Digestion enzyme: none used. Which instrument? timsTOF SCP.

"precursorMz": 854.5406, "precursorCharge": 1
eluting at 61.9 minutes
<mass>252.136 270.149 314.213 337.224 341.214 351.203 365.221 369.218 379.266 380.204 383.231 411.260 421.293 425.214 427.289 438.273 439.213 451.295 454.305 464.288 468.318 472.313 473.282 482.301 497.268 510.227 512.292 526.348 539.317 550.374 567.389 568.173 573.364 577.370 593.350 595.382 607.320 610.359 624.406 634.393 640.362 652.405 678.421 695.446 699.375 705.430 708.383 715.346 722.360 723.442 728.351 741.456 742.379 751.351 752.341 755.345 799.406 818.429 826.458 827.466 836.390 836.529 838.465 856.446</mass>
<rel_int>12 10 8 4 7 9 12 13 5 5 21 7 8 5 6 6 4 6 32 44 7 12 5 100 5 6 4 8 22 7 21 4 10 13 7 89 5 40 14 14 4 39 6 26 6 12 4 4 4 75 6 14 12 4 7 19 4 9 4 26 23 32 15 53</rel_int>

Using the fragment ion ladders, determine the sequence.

The uncharged mass of the precursor at m/z 854.5406 (1+) is 853.533 Da.

Reading from the C-terminal end, the y series starts at water plus a proton (19.018):
y(n) 472.313: +453.295 = a gap, not read here
y(n) 573.364: +101.051 = T
y(n) 741.456: +168.092 = possibly A + P (order not shown)
Step from the last y ion to MH+: 113.08 = L/I

The b series goes from the N-terminus, and its starting value is a proton (1.007):
b(n) 383.231: +382.224 = a gap, not read here
b(n) 482.301: +99.070 = V
b(n) 595.382: +113.081 = L/I
b(n) 652.405: +57.023 = G
b(n) 723.442: +71.037 = A
Taking water and the last b ion from MH+ leaves 113.09 = L/I

From these steps alone: L<168.092>TVLGAL. I and L are not distinguished.

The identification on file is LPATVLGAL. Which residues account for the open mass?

The gap of 168.092 is PA, calculated 168.090.
Its calculated mass is 853.527 Da, and the precursor gives 853.533.

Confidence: 98%
Fragment assignments:
mz,ion
472.31,y5
573.36,y6
741.46,y8
383.23,b4
482.30,b5
595.38,b6
652.41,b7
723.44,b8
365.22,b4-H2O
464.29,b5-H2O
577.37,b6-H2O
634.39,b7-H2O
705.43,b8-H2O
454.31,a5
567.39,a6
624.41,a7
695.45,a8
836.53,prec-H2O
252.14,internal PAT-H2O
270.15,internal PAT
314.21,internal TVL
341.21,internal VLGA
369.22,internal PATV
539.32,internal PATVLG